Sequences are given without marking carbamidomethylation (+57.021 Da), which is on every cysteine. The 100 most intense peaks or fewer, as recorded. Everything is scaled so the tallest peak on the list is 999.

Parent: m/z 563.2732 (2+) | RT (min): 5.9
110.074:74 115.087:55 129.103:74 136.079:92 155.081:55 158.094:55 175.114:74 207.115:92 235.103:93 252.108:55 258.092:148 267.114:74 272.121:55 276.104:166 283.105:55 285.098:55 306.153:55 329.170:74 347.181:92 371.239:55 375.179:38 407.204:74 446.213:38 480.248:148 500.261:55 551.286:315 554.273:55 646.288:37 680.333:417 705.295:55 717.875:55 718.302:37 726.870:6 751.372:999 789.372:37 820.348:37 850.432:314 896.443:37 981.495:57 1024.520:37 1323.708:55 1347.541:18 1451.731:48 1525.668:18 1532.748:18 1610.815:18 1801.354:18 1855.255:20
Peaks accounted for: 751.37 -> y7, 680.33 -> y6, 551.29 -> y5, 850.43 -> y8, 276.10 -> b3, 258.09 -> b3-H2O, 480.25 -> y4, 981.50 -> y9, 158.09 -> y1-NH3, 272.12 -> int. AEA, 554.27 -> p-H2O(2+), 446.21 -> b5, 646.29 -> b7
Sequence: GSMVAEAYAAR, 99%
Molecular formula: C47H76N14O16S
Calculated monoisotopic mass: 1124.5284 Da
Explained intensity: 61%
Bond coverage: 6 of 10
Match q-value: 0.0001
Residues whose order the peaks leave open: G1-S2, Y8-R11

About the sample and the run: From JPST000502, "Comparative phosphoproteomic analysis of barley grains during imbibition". Recorded for this sample: organism: Hordeum vulgare; strain: Golden Promise; material: embryo; extract: phosphopeptide enrichment (HAMMOC, titania). The sample was digested using trypsin. The experiment used TripleTOF 5600 as its mass spectrometer.